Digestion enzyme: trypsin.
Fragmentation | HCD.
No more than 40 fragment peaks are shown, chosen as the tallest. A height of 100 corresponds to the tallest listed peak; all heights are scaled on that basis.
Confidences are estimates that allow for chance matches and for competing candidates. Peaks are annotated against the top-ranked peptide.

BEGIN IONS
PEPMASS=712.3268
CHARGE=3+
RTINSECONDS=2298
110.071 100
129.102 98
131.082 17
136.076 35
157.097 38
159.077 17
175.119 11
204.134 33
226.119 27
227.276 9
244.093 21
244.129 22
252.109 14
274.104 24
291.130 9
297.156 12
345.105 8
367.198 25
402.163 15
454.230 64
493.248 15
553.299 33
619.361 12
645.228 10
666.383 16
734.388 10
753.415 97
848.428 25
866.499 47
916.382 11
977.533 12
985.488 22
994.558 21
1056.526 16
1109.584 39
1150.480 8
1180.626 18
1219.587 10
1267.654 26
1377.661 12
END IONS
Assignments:
175.119  y1 +R
619.361  y5
734.388  y6 +D
848.428  y7 +N
985.488  y8 +H
493.248  y8^2
1056.526  y9 +A
1219.587  y10 +Y
1377.661  y12 +SA
252.109  b2 +HN
645.228  b5 +DDY
916.382  b8 +LSA
1150.480  b10 +YA
345.105  int. NDD
110.071  immonium H
136.076  immonium Y
Possible identities: {"HNDDYLSAYAHNDTMLVR": 0.99}
Modifications: none
Elemental formula: C91H135N27O31S
Monoisotopic mass: 2133.9538 Da
Mass error: +2.2 ppm
Share of listed intensity explained: 30%
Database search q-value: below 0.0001
Observed mass: 2133.959 Da
Order taken from the database: H1-N2, D3-Y5, S7-A8, T14-V17
Probable second peptide in the scan: GVSADQISIVSYGK, 2+, precursor 712.38. Ions: b2 157.097, y2 204.134, b3 244.129, y3 367.198, y4 454.230, y5 553.299, y6 666.383, y7 753.415, y8 866.499, y9 994.558, y10 1109.584, y11 1180.626, y12 1267.654